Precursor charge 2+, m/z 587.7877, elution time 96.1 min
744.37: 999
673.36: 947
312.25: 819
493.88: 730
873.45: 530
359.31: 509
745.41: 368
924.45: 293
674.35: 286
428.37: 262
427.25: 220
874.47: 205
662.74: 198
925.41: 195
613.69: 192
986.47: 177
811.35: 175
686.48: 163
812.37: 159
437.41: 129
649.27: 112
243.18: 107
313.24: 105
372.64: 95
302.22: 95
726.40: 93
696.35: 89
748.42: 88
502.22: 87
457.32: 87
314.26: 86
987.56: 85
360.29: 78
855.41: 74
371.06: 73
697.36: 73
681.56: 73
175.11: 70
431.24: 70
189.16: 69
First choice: GMLEAFVDHR
Est. probability: 0.99
Modifications: none | Calculated monoisotopic mass: 1173.5601 Da | Mass error: +0.7 ppm | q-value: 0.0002 | Source protein: DNA gyrase subunit A (gyrA, A0A150WQX8) | Residues: 350-359 | Protein's organism: Bdellovibrio bacteriovorus | Stretches of unproven order: G1-M2
Peak assignments:
m/z 744.37: y6
m/z 673.36: y5
m/z 312.25: y2
m/z 493.88: y8++
m/z 873.45: y7
m/z 745.41: y6 13C
m/z 674.35: y5 13C
m/z 428.37: y7-H2O++
m/z 427.25: y3
m/z 874.47: y7 13C
m/z 986.47: y8
m/z 437.41: y7++
m/z 649.27: b6
m/z 372.64: y6++
m/z 302.22: b3
m/z 726.40: y6-H2O
m/z 748.42: b7
m/z 502.22: b5
m/z 987.56: y8 13C
m/z 855.41: y7-H2O
m/z 175.11: y1
m/z 431.24: b4
m/z 189.16: b2

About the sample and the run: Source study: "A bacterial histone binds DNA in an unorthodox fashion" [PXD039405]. Sample conditions: organism: Bdellovibrio bacteriovorus; material: cells; extract: sucrose gradient top fraction (soluble cytosolic proteins); method: LTQ Orbitrap Velos, CID, 120 min stepped gradient. Cleavage enzyme: trypsin. Note that fragmentation was by CID. Fragment masses are of low resolution, good to about 0.5 m/z.